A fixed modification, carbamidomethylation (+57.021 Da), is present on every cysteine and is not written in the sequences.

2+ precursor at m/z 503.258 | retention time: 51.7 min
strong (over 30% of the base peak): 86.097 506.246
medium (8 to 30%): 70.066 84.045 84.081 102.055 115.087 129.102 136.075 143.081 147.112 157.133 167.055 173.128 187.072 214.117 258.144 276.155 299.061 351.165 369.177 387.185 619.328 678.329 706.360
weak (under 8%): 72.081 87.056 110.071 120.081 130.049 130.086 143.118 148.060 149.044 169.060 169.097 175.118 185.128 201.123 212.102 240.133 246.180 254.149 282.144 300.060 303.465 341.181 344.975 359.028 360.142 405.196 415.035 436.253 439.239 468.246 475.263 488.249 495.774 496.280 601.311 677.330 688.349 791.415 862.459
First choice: EGLSLTEEK (almost certain, 99%)
Modifications: none
Formula: C42H72N10O18
Monoisotopic mass: 1004.5026 Da
Intensity explained: 56%
Bond coverage: 7 of 8
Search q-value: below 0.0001
Neutral mass: 1004.501 Da
Fragment ions: y1 147.112, y2 276.155, y3 405.196, y4 506.246, y5 619.328, y6 706.360, b2 187.072, b4 387.185, y1-H2O 129.102, y1-NH3 130.086, y2-H2O 258.144, y6-H2O 688.349, b2-H2O 169.060, b3-H2O 282.144, b4-H2O 369.177, a1 102.055, internal-LS-CO 173.128, internal-LS 201.123, internal-TEE 360.142, E-H2O immonium 84.045, K-NH3 immonium 84.081, L/I immonium 86.097

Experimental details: The specimen is from Bacillus atrophaeus ATCC 9372. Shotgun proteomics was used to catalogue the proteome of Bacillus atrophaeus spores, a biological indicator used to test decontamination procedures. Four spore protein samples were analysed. Experimental condition: strain: ATCC 9372; material: spores; extract: SDS-PAGE single band, trypsin digest. Peptides were generated by digestion with trypsin. Data were collected on Q Exactive HF.